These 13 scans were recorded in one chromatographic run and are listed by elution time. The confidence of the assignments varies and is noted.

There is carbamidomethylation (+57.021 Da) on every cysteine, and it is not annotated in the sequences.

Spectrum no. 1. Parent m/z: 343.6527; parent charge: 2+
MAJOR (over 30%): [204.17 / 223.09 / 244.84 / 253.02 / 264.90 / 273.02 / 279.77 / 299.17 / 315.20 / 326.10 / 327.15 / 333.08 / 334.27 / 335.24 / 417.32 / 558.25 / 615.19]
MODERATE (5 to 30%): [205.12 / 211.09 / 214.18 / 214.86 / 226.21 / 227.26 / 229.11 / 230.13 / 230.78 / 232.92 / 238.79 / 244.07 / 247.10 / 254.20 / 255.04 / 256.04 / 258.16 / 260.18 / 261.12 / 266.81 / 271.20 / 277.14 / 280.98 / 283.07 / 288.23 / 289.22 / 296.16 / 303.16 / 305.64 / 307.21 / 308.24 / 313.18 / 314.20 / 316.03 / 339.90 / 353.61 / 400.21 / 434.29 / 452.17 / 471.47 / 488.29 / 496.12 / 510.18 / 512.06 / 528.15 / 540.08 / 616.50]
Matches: unassigned

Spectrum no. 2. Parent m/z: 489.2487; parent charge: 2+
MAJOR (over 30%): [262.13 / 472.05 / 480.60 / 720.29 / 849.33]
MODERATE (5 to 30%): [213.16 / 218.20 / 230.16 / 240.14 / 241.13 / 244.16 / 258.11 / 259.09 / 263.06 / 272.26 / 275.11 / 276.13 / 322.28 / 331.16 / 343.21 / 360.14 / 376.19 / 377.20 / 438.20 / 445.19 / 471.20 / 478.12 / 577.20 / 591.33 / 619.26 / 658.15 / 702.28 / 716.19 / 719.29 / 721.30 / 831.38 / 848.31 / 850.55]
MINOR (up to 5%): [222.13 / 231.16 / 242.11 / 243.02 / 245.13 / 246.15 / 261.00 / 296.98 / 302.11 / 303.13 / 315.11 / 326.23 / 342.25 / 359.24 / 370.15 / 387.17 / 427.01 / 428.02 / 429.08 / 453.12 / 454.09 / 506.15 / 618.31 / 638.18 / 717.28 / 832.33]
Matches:
1) KEELTDSR	98%
Calculated mass: 976.4825 Da; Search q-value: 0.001; Protein match: Polyketide synthase PksJ (pksJ, P40806); Taxon: Bacillus subtilis
Annotation: 262.13 [y2] | 478.12 [y4] | 591.33 [y5] | 720.29 [y6] | 849.33 [y7] | 258.11 [b2] | 387.17 [b3] | 716.19 [b6] | 244.16 [y2-18] | 360.14 [y3-17] | 702.28 [y6-18] | 831.38 [y7-18] | 240.14 [b2-18] | 370.15 [b3-17] | 230.16 [a2] | 480.60 [prec-18^2] | 717.28 [b6 M+1] | 721.30 [y6 M+1]

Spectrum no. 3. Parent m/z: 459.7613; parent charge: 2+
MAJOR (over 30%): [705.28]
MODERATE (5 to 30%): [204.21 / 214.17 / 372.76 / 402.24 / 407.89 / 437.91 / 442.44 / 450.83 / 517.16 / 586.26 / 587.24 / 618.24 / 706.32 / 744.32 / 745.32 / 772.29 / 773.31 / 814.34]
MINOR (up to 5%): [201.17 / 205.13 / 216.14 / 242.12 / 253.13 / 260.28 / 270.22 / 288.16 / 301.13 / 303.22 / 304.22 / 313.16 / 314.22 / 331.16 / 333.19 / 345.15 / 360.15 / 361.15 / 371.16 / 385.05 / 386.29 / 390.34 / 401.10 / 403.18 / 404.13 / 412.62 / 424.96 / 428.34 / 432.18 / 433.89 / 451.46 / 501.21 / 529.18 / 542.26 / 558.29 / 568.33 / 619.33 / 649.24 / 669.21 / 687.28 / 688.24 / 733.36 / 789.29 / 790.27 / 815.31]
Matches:
1) LRGTTGWK	80%
Annotation: 333.19 [y2] | 649.24 [y6] | 270.22 [b2] | 428.34 [b4] | 529.18 [b5] | 586.26 [b6] | 772.29 [b7] | 253.13 [b2-17] | 568.33 [b6-18] | 242.12 [a2] | 744.32 [a7] | 587.24 [b6 M+1] | 773.31 [b7 M+1]

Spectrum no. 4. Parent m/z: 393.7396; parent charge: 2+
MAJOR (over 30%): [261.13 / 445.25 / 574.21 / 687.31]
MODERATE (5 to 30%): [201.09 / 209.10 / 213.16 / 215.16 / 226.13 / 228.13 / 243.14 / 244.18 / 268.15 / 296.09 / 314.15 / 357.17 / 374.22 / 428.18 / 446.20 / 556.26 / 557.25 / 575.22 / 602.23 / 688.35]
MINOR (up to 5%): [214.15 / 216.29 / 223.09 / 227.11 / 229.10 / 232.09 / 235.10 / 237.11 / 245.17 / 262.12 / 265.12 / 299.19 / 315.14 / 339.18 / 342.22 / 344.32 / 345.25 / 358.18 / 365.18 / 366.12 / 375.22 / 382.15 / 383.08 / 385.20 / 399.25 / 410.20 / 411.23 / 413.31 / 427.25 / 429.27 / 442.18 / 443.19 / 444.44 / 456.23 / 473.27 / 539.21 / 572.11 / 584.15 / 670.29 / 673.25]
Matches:
1) VLEAINK	85%
Calculated mass: 785.4647 Da; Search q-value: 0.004; Protein match: Chemotaxis protein CheY (cheY, P24072); Taxon: Bacillus subtilis
Annotation: 261.13 [y2] | 374.22 [y3] | 445.25 [y4] | 574.21 [y5] | 687.31 [y6] | 213.16 [b2] | 342.22 [b3] | 413.31 [b4] | 243.14 [y2-18] | 357.17 [y3-17] | 427.25 [y4-18] | 428.18 [y4-17] | 556.26 [y5-18] | 314.15 [a3] | 358.18 [y3-17 M+1] | 375.22 [y3 M+1] | 446.20 [y4 M+1] | 575.22 [y5 M+1] | 688.35 [y6 M+1]

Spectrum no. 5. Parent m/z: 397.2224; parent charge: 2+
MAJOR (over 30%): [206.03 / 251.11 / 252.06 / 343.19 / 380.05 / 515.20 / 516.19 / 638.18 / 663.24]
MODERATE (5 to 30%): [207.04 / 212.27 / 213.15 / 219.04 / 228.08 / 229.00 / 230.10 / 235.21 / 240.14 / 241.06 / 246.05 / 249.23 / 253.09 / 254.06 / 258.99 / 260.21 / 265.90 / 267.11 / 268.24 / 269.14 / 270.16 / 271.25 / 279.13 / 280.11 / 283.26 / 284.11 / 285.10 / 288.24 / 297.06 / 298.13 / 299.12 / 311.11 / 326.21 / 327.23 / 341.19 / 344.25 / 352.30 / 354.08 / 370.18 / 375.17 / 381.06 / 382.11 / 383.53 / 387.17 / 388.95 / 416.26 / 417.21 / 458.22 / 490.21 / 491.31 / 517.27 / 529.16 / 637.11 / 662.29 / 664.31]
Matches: no confident match

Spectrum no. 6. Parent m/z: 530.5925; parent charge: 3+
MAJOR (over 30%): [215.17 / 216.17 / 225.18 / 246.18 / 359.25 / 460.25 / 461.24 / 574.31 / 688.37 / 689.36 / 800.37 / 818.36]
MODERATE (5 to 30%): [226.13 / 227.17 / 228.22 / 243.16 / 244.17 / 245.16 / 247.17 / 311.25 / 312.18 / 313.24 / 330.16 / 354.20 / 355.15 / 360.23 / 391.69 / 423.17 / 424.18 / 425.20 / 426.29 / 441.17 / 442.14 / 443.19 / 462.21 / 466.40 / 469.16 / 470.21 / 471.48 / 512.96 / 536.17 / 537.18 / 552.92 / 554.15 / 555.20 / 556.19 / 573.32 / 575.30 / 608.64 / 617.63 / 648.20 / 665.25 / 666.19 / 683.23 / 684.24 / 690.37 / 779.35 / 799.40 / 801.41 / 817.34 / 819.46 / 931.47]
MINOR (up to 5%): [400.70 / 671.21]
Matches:
1) EAGVEYAEGFFSKR	50%
Annotation: 537.18 [y4] | 684.24 [y5] | 471.48 [y8^2] | 552.92 [y9^2] | 617.63 [y10^2] | 425.20 [b8^2]

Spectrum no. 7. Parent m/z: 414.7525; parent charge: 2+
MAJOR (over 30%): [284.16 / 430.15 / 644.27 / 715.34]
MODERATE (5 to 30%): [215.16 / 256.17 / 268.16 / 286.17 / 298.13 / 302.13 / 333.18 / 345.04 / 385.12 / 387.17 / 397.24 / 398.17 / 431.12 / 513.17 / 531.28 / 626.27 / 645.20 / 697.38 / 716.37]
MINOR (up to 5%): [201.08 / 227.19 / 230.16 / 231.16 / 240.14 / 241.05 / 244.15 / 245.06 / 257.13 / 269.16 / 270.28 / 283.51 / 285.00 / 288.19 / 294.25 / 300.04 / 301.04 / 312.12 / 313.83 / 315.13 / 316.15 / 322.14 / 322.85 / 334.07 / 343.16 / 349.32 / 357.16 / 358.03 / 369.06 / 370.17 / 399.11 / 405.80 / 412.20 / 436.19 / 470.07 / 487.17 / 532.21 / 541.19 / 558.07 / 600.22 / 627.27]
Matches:
1) LALTPWK	85%
Calculated mass: 827.4905 Da; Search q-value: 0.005; Protein match: DNA methyltransferase A (dnmA, O31504); Taxon: Bacillus subtilis
Annotation: 333.18 [y2] | 430.15 [y3] | 531.28 [y4] | 644.27 [y5] | 715.34 [y6] | 298.13 [b3] | 315.13 [y2-18] | 412.20 [y3-18] | 513.17 [y4-18] | 626.27 [y5-18] | 697.38 [y6-18] | 431.12 [y3 M+1] | 532.21 [y4 M+1] | 645.20 [y5 M+1] | 716.37 [y6 M+1]

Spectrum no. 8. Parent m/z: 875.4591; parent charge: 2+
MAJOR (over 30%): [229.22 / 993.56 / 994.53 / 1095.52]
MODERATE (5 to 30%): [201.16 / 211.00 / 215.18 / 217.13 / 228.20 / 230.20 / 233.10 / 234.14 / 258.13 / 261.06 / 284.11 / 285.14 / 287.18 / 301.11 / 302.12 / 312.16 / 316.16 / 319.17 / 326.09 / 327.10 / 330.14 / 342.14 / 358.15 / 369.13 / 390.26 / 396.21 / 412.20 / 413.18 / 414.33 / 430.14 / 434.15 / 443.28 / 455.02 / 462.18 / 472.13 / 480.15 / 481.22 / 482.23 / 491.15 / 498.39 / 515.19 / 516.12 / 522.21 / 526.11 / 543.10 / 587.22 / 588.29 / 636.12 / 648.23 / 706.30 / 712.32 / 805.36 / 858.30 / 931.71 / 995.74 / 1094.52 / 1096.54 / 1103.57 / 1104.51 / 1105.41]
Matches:
1) LNGEEITPFLNDFIK	90%
Calculated mass: 1748.8985 Da; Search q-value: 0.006
Annotation: 522.21 [y4] | 993.56 [y8] | 1094.52 [y9] | 228.20 [b2] | 285.14 [b3] | 543.10 [b5] | 390.26 [y3-17] | 211.00 [b2-17] | 396.21 [b4-18] | 526.11 [b5-17] | 515.19 [a5]

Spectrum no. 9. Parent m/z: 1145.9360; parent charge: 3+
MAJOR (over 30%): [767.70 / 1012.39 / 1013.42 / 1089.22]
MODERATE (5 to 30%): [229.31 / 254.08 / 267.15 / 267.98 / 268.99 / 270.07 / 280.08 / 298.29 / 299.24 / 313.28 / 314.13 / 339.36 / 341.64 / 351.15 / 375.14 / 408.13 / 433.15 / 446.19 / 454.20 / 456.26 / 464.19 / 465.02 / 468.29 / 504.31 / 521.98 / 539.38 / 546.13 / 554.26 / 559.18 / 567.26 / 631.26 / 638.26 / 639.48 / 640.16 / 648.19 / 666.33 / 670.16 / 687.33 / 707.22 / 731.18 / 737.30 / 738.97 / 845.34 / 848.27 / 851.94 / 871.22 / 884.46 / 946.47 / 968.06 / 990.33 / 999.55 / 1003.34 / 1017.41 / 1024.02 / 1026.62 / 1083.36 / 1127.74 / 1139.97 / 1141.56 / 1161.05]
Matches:
1) GIVAQNLTNMQIESFRSDAVIMATGGPGIIFGK	90%
Calculated mass: 3434.7690 Da; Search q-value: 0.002; Protein match: Succinate dehydrogenase flavoprotein subunit (sdhA, P08065); Taxon: Bacillus subtilis
Annotation: 351.15 [y3] | 464.19 [y4] | 845.34 [y9] | 946.47 [y10] | 1017.41 [y11] | 1012.39 [y20^2] | 1089.22 [y31^3] | 270.07 [b3] | 999.55 [y11-18] | 1139.97 [prec-18^3]

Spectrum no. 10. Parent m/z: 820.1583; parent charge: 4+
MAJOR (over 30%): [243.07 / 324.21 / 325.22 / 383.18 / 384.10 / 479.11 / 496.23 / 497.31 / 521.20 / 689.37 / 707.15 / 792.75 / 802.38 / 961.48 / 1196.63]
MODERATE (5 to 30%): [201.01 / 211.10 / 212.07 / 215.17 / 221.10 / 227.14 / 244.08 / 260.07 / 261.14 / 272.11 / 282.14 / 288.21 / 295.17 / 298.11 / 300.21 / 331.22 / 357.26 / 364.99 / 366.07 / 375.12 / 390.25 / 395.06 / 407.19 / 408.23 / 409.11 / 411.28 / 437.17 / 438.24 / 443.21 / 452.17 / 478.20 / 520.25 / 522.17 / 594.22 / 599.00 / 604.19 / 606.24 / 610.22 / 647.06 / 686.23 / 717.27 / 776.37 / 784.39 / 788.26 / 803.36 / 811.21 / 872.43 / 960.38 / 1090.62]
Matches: unidentified

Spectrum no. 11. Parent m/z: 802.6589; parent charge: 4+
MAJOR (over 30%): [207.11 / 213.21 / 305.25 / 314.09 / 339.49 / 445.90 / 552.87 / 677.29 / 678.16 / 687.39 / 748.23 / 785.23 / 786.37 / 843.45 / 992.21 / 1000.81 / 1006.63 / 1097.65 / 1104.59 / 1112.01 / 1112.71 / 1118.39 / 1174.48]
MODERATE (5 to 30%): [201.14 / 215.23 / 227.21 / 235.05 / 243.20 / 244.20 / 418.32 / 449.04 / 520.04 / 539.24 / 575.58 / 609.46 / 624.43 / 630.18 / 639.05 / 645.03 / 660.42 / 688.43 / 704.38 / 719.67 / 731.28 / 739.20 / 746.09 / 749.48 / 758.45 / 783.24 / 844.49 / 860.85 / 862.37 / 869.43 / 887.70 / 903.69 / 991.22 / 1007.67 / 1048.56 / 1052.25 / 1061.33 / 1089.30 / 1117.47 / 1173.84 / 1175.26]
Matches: no confident match

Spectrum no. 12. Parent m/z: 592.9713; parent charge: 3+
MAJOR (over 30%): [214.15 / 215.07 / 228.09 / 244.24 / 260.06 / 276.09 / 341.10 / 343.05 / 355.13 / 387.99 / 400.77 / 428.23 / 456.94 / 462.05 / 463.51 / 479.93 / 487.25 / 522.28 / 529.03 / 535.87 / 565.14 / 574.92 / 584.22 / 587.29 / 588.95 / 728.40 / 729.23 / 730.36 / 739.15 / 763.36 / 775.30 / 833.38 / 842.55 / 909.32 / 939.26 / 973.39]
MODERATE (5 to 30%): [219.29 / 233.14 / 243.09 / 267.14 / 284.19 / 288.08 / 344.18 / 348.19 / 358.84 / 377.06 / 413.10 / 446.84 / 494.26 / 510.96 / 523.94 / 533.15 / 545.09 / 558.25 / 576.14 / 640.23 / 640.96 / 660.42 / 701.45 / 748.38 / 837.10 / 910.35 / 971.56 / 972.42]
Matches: no peptide assigned

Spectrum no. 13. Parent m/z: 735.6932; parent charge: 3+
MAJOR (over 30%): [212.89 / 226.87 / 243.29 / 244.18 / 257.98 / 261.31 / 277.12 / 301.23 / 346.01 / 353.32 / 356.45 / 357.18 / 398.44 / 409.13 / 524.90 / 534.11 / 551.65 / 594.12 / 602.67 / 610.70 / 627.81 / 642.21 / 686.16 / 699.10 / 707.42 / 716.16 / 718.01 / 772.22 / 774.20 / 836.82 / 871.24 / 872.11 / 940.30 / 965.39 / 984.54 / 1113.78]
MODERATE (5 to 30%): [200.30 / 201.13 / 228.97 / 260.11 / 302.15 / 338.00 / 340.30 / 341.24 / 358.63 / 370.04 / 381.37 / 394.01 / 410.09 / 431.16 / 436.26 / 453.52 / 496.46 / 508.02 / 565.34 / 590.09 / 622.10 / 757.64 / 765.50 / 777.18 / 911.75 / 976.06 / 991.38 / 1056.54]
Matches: not identified

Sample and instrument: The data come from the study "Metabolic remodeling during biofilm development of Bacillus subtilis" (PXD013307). Source species: Bacillus subtilis subsp. subtilis NCIB 3610 = ATCC 6051 = DSM 10. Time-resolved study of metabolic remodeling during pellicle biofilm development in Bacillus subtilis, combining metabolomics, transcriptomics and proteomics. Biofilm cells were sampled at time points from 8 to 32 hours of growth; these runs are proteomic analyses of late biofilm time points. Conditions of this sample: strain: NCIB 3610; material: pellicle biofilm cells; time: 32 h. Digestion enzyme: trypsin. Tandem mass spectra were obtained by HCD. Expect fragment mass errors of up to 0.5 m/z.